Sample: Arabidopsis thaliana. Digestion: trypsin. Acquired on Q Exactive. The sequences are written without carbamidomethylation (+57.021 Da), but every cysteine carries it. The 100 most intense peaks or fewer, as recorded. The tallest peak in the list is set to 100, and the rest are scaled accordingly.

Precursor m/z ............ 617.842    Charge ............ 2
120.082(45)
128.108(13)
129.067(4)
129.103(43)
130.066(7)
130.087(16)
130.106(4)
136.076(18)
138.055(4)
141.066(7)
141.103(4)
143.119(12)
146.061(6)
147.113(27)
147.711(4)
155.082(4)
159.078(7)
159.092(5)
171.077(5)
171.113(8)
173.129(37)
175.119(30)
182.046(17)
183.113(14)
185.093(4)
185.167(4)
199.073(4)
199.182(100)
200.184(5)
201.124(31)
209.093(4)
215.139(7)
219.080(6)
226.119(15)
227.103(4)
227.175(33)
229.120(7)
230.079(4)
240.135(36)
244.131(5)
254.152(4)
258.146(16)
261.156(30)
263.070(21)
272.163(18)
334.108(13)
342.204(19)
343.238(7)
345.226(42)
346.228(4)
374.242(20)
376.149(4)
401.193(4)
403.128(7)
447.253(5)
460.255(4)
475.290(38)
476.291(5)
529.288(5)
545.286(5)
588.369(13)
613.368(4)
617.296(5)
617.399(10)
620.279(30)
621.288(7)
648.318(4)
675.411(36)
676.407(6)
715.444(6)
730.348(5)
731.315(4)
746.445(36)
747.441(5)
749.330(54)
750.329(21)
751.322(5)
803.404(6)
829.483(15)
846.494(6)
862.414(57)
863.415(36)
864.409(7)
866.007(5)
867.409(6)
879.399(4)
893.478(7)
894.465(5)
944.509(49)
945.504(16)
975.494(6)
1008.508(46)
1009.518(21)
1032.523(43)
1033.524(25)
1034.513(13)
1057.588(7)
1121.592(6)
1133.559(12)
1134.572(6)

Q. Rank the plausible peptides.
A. ILDM(+15.99)ASITLNK - almost certain

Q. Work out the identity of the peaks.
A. y1 (147.113) | y2 (261.156) | y3 (374.242) | y4 (475.290) | y5 (588.369) | y6 (675.411) | y7 (746.445) | y8 (893.478) | y9 (1008.508) | y10 (1121.592) | b2 (227.175) | b3 (342.204) | y1-H2O (129.103) | y1-NH3 (130.087) | y2-NH3 (244.131) | y8-CH4SO (829.483) | y9-CH4SO (944.509) | y10-CH4SO (1057.588) | a2 (199.182) | internal-ASI-H2O (254.152) | internal-ASI (272.163) | internal-DM(+15.99)A (334.108) | y1-H2O iso1 (130.106) | a2 iso1 (200.184) | y4 iso1 (476.291) | y9-CH4SO iso1 (945.504) | y9 iso1 (1009.518)

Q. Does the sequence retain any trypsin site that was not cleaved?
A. Missed sites: 0.

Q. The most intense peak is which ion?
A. You are looking at a2 at m/z 199.182, which corresponds to the first 2 residues (IL), charge 1+, minus CO.